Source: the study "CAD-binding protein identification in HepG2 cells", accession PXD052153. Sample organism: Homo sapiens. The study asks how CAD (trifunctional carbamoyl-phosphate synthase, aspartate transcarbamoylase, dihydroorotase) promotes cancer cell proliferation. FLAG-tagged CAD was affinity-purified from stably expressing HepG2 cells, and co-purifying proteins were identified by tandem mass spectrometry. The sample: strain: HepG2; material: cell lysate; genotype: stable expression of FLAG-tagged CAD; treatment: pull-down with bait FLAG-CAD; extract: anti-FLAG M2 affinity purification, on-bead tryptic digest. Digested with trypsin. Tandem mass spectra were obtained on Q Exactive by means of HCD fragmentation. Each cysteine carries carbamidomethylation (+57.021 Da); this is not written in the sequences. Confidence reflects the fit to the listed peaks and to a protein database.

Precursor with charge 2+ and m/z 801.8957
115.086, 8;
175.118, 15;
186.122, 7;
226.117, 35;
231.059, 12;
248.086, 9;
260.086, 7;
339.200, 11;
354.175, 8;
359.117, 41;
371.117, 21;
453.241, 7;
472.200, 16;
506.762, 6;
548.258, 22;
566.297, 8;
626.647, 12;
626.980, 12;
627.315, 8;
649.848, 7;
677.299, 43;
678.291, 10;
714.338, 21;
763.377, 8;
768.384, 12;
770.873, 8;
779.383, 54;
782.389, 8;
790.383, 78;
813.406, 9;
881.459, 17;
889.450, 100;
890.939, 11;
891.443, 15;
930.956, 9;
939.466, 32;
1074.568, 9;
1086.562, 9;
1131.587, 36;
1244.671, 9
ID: DDQLK[Glutaryl]VIECNVR (0.90)
Modified residues: glutarylation on K5; Molecular formula: C66H111N19O25S; Calculated monoisotopic mass: 1601.7719 Da; Share of listed intensity explained: 44%; Cleavages seen: 8 of 11; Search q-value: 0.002; Source protein: Multifunctional protein CAD (CAD, P27708); Organism: Homo sapiens; Order taken from the database: C9-V11
Assignments: 175.118 (y1); 548.258 (y4); 677.299 (y5); 790.383 (y6); 889.450 (y7); 566.297 (y8++); 231.059 (b2); 359.117 (b3); 472.200 (b4)